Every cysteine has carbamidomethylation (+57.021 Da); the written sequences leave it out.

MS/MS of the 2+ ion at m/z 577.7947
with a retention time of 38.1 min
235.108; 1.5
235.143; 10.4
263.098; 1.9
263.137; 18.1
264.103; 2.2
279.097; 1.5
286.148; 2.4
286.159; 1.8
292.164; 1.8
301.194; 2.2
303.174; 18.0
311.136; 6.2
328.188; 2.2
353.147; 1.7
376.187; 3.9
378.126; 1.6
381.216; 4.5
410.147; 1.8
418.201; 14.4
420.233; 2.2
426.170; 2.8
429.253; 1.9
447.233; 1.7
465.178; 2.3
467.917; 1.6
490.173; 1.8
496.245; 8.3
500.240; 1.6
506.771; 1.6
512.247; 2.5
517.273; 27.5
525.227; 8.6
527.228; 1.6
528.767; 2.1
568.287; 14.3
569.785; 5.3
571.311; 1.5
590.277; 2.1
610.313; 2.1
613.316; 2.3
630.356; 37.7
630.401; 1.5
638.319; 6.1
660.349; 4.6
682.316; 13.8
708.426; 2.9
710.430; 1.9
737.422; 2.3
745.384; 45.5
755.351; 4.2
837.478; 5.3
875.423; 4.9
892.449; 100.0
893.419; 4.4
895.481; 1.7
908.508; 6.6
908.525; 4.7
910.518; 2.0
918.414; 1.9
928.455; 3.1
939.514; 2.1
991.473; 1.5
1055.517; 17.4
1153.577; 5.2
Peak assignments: 303.174 [y2] | 418.201 [y3] | 517.273 [y4] | 630.356 [y5] | 745.384 [y6] | 892.449 [y7] | 1055.517 [y8] | 263.137 [b2] | 525.227 [b4] | 638.319 [b5] | 286.148 [y2-NH3] | 500.240 [y4-NH3] | 875.423 [y7-NH3] | 235.143 [a2] | 311.136 [int. YF] | 328.188 [int. DLV] | 376.187 [int. FDL]
Ranked matches:
* VYFDLVDQR [99%]
Modified residues: none | Molecular formula: C53H79N13O16 | Theoretical neutral mass: 1153.5768 Da | Precursor mass error: -1.7 ppm | Intensity explained: 68% | Taxon: Caulobacter vibrioides | Measured neutral mass: 1153.575 Da | Residues whose order the peaks leave open: Q8-R9

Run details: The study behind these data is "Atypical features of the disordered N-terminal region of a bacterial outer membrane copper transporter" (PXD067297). Sample source (organism): Caulobacter vibrioides NA1000. Sample conditions: strain: NA1000; medium: PYE. enzyme=trypsin. Recorded on timsTOF Pro.